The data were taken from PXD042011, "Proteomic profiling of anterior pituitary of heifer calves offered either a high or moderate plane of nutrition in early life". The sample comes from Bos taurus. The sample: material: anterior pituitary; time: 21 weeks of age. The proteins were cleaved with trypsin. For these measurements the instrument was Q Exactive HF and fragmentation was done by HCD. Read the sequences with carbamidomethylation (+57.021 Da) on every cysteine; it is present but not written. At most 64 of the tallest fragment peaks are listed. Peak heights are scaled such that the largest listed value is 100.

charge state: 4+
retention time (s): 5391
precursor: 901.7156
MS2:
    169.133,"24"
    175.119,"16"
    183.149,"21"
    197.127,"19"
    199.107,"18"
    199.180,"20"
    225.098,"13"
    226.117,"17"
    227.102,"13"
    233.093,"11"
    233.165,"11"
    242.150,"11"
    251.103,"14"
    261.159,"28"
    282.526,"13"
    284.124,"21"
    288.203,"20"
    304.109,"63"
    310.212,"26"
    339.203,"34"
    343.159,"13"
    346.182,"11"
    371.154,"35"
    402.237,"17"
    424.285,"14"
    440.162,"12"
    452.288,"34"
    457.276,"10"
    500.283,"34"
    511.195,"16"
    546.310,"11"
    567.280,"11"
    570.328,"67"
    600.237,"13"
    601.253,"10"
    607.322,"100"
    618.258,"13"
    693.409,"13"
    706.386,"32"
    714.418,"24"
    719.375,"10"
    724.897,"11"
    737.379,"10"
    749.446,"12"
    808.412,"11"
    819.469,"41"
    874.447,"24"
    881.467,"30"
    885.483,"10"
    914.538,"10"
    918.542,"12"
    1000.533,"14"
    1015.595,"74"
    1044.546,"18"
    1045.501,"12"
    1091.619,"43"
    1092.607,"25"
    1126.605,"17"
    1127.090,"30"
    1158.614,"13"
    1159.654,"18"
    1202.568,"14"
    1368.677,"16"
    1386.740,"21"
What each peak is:
  607.32 y5
  1015.60 y9
  819.47 y7
  371.15 internal-PEGS
  706.39 y6
  310.21 internal-PVL
  284.12 internal-PEG
  1159.65 y11
  175.12 y1
  618.26 b6
  918.54 y8
  233.09 a2
  567.28 internal-PEGSPV
Peptide: EMQSAAPSEPVLFLKPSTAYAPEGSPVLVPAYTR (confidence 60%)
Neutral mass: 3602.833 Da